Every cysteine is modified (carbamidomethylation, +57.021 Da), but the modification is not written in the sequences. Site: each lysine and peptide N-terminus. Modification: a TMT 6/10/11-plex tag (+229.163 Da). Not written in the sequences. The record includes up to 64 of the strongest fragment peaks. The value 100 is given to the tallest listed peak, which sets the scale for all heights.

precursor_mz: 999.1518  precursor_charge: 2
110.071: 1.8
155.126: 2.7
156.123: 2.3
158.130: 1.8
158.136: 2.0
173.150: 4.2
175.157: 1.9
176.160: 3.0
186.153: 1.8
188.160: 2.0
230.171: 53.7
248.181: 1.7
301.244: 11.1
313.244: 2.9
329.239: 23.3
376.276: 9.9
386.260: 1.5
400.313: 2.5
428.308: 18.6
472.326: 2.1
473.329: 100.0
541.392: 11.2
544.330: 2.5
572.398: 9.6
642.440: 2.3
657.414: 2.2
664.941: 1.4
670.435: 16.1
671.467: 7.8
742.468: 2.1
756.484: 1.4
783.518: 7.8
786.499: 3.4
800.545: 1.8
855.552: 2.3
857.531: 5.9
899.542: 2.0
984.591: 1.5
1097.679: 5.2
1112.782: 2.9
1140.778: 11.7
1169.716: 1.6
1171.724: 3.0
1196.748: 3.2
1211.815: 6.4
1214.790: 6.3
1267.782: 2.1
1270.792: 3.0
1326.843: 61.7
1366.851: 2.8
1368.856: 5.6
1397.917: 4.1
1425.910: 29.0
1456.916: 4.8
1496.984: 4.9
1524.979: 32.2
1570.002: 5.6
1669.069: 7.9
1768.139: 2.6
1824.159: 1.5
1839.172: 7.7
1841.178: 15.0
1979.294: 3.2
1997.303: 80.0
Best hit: VVLELKADVVPK (0.99)
Modified residues: only the fixed ones; Molecular formula: C85[13C]12H168N17[15N]3O23; Mass error: -0.7 ppm; Share of listed intensity explained: 84%; Backbone bonds with an ion: 11 of 11; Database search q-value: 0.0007; Source protein: Peptidyl-prolyl cis-trans isomerase F, mitochondrial (PPIF, P30405); Residues: 62-73; Taxon: Homo sapiens; Neutral mass: 1996.289 Da
Peak assignments:
* 473.329 = y2
* 1997.303 = p
* 1326.843 = b8
* 230.171 = cleaved tag
* 1524.979 = b10
* 1425.910 = b9
* 329.239 = b1
* 428.308 = b2
* 670.435 = b4
* 1140.778 = b6
* 541.392 = b3
* 301.244 = a1
* 376.276 = y1
* 572.398 = y3
* 1669.069 = y11
* 783.518 = b5
* 671.467 = y4
* 1211.815 = b7
* 1214.790 = y7
* 857.531 = y6
* 1570.002 = y10
* 1496.984 = a10
* 1456.916 = y9
* 1397.917 = a9
* 786.499 = y5
* 1112.782 = a6
* 400.313 = a2
* 544.330 = internal-KAD
* 642.440 = a4
* 657.414 = internal-LKAD

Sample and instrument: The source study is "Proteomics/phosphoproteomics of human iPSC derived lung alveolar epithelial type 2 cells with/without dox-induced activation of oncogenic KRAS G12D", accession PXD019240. The sample was prepared from Homo sapiens. Recorded for this sample: strain: iPSC line with NKX2-1 GFP and SFTPC tdTomato reporters; material: iPSC-derived alveolar epithelial type 2 cells; genotype: doxycycline-inducible KRAS G12D in AAVS1; extract: whole proteome; tmt mix: doxycycline vs vehicle. The peptides come from proteins digested with trypsin. The instrument was Q Exactive HF-X. The peak lists were processed by MaxQuant, which moves fragments of known charge to their 1+ m/z.